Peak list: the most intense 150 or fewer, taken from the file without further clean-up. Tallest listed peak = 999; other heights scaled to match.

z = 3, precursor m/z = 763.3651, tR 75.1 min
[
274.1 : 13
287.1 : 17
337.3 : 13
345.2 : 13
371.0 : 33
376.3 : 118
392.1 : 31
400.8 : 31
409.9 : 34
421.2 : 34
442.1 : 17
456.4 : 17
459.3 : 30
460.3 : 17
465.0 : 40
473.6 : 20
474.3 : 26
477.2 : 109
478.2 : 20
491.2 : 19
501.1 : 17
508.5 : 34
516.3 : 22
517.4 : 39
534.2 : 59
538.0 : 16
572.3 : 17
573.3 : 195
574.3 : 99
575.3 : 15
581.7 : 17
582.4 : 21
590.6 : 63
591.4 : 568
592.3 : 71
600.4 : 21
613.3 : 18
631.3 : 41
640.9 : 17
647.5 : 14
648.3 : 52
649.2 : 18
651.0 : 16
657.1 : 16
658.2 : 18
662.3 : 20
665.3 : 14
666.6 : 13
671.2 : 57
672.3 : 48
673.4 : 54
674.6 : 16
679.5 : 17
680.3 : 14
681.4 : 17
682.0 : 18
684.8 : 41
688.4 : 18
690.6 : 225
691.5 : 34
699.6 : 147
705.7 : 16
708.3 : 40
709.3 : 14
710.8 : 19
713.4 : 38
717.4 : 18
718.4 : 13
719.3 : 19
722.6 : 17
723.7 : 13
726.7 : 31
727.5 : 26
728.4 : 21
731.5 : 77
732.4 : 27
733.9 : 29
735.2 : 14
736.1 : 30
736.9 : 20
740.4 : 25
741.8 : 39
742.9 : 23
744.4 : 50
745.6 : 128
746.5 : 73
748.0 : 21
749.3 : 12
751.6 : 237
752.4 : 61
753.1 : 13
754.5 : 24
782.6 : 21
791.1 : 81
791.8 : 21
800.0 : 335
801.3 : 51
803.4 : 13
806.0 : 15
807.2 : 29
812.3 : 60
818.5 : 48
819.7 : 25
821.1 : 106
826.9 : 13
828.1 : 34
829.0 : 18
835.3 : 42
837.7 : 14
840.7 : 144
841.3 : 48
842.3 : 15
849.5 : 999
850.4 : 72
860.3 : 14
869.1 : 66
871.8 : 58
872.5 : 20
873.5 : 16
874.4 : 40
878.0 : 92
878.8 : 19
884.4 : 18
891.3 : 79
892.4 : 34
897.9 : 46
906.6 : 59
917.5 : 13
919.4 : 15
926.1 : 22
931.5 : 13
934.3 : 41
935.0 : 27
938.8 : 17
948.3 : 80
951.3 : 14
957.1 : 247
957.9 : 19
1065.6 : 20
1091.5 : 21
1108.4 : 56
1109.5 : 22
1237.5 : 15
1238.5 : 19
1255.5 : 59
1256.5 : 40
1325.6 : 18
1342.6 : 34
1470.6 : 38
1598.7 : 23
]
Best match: FSGELNNEGC[Carbamidomethyl]FSQQVNTK[TMT6plex]
Estimated probability: 99%
Modified residues: carbamidomethylation on C10 and a TMT 6/10/11-plex tag on K18; Molecular formula: C94[13C]4H151N26[15N]O34S; Organism: Bos taurus; Measured neutral mass: 2287.073 Da
Assignments: 376.3 y1, 421.2 b4, 459.3 y2-H2O, 477.2 y2, 478.2 y2 isotope, 534.2 b5, 573.3 y3-H2O, 591.4 y3, 592.3 y3 isotope, 631.3 b6-NH3, 648.3 b6, 649.2 b6 isotope, 690.6 y4 or y10-H2O++, 699.6 y10++, 744.4 b7-H2O, 791.1 b14-H2O++, 800.0 b14++, 818.5 y5, 821.1 y12++, 840.7 b15-H2O++, 849.5 b15++, 878.0 y13++, 891.3 b8, 892.4 b8 isotope, 957.1 b17++, 1108.4 b10, 1109.5 b10 isotope, 1255.5 b11, 1256.5 b11 isotope, 1342.6 b12, 1470.6 b13, 1598.7 b14

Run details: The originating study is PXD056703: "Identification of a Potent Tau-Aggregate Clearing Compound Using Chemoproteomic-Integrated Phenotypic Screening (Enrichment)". Sample source (organism): Homo sapiens. The sample was digested using trypsin. Spectra were acquired by CID fragmentation; the instrument was Orbitrap Fusion Lumos. MS2 resolution: low (0.5 m/z tolerance).